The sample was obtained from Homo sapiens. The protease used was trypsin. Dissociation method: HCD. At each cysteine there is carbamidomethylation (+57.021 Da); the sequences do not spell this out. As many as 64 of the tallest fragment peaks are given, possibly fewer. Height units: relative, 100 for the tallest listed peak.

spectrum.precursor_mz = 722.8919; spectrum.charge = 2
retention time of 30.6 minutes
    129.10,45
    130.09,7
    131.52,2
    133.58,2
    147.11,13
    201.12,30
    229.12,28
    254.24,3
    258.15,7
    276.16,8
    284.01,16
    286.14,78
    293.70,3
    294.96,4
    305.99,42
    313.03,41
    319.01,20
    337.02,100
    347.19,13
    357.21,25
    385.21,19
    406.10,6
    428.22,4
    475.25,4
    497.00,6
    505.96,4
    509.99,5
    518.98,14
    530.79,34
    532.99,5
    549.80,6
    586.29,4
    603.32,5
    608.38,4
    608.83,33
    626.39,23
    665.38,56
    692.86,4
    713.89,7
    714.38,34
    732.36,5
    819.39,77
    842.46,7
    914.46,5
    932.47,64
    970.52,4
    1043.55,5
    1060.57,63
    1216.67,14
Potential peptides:
1. DLGVKISEQQAEK (99%)
PTMs: none
Formula: C61H105N17O23
Calculated monoisotopic mass: 1443.7569 Da
Mass error: +8.5 ppm
Backbone bonds with an ion: 12 of 12
Measured neutral mass: 1443.769 Da
Marked peaks: 129.10 (y1-H2O), 130.09 (y1-NH3), 147.11 (y1), 201.12 (a2), 229.12 (b2), 258.15 (a3), 276.16 (y2), 286.14 (b3), 347.19 (y3), 357.21 (b7²⁺), 385.21 (b4), 475.25 (y4), 530.79 (y9²⁺), 549.80 (b10²⁺), 586.29 (y5-NH3), 603.32 (y5), 608.38 (b6-H2O), 608.83 (y11²⁺), 626.39 (b6), 665.38 (y12²⁺), 713.89 (precursor-H2O²⁺), 714.38 (precursor-NH3²⁺), 732.36 (y6), 819.39 (y7), 914.46 (y8-H2O), 932.47 (y8), 970.52 (b9), 1043.55 (y9-NH3), 1060.57 (y9)